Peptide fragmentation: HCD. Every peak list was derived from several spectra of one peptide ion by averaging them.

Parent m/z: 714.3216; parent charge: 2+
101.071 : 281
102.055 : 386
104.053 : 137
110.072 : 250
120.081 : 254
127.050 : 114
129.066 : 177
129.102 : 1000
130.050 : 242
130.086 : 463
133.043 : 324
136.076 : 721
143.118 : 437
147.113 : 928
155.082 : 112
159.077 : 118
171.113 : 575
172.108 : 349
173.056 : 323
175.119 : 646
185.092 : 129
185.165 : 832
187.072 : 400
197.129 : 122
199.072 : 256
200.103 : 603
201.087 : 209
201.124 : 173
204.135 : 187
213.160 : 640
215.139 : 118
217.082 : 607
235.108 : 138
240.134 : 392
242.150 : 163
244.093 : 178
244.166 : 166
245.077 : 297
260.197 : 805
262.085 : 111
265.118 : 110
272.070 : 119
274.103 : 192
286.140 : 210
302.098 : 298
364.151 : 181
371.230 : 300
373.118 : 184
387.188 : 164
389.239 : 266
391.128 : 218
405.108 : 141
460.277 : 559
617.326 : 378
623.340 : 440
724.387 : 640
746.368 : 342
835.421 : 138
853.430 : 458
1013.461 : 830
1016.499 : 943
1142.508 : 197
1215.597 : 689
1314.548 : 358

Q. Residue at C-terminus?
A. Lysine, written K.

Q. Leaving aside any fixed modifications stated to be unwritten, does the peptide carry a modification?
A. Yes. Reportable: deamidation on N3 and carbamidomethylation on C5.

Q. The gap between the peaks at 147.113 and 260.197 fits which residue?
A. The difference is 113.084, which corresponds to leucine or isoleucine (L/I), residue mass 113.084.

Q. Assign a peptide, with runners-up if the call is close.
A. LGN[Deamidated]EC[Carbamidomethyl]ETYAELK
Reliability: 0.99
Runners-up: none

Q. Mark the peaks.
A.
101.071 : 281 [n/a]
102.055 : 386 [E immonium]
104.053 : 137 [n/a]
110.072 : 250 [n/a]
120.081 : 254 [n/a]
127.050 : 114 [n/a]
129.066 : 177 [n/a]
129.102 : 1000 [y1-H2O]
130.050 : 242 [n/a]
130.086 : 463 [y1-NH3]
133.043 : 324 [C(cam) immonium]
136.076 : 721 [Y immonium]
143.118 : 437 [a2]
147.113 : 928 [y1]
155.082 : 112 [n/a]
159.077 : 118 [n/a]
171.113 : 575 [b2]
172.108 : 349 [n/a]
173.056 : 323 [n/a]
175.119 : 646 [n/a]
185.092 : 129 [n/a]
185.165 : 832 [n/a]
187.072 : 400 [n/a]
197.129 : 122 [n/a]
199.072 : 256 [n/a]
200.103 : 603 [n/a]
201.087 : 209 [n/a]
201.124 : 173 [n/a]
204.135 : 187 [n/a]
213.160 : 640 [n/a]
215.139 : 118 [n/a]
217.082 : 607 [n/a]
235.108 : 138 [n/a]
240.134 : 392 [n/a]
242.150 : 163 [n/a]
244.093 : 178 [n/a]
244.166 : 166 [n/a]
245.077 : 297 [n/a]
260.197 : 805 [y2]
262.085 : 111 [n/a]
265.118 : 110 [n/a]
272.070 : 119 [n/a]
274.103 : 192 [n/a]
286.140 : 210 [b3]
302.098 : 298 [internal GN[Deamidated]E]
364.151 : 181 [internal YAE]
371.230 : 300 [y3-H2O]
373.118 : 184 [internal C[Carbamidomethyl]ET-H2O]
387.188 : 164 [n/a]
389.239 : 266 [y3]
391.128 : 218 [internal C[Carbamidomethyl]ET]
405.108 : 141 [internal N[Deamidated]EC[Carbamidomethyl]]
460.277 : 559 [y4]
617.326 : 378 [n/a]
623.340 : 440 [y5]
724.387 : 640 [y6]
746.368 : 342 [n/a]
835.421 : 138 [y7-H2O]
853.430 : 458 [y7]
1013.461 : 830 [y8]
1016.499 : 943 [n/a]
1142.508 : 197 [y9]
1215.597 : 689 [n/a]
1314.548 : 358 [y11]

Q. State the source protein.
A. Maltoporin (lamB, P02943), residues 59 to 70.

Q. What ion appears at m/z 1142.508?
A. The ion at m/z 1142.508 is y9, corresponding to the last 9 residues (ECETYAELK), charge 1+.